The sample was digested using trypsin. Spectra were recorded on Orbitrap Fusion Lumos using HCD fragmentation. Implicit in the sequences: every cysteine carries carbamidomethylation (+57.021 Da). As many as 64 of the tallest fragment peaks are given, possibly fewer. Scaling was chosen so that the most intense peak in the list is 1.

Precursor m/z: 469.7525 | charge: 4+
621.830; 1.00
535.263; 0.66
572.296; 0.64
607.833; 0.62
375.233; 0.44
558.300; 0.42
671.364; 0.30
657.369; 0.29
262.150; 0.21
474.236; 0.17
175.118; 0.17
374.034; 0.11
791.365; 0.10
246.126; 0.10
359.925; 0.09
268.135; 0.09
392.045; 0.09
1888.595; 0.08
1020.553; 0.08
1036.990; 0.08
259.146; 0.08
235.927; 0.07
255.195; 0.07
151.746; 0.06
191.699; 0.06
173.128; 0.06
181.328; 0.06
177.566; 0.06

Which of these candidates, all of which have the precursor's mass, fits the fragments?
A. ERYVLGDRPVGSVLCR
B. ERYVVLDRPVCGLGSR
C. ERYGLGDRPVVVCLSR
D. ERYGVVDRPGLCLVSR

Answer C: ERYGLGDRPVVVCLSR. Matched fragment ions of the b and y series: 2 for A, 2 for B, 10 for C and 3 for D.

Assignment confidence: near certain, 98%
Labelled peaks:
* 621.83 = b11^2+
* 535.26 = y4
* 572.30 = b10^2+
* 375.23 = y3
* 671.36 = b12^2+
* 262.15 = y2
* 474.24 = b8^2+
* 175.12 = y1
* 791.37 = b7
* 268.14 = y4^2+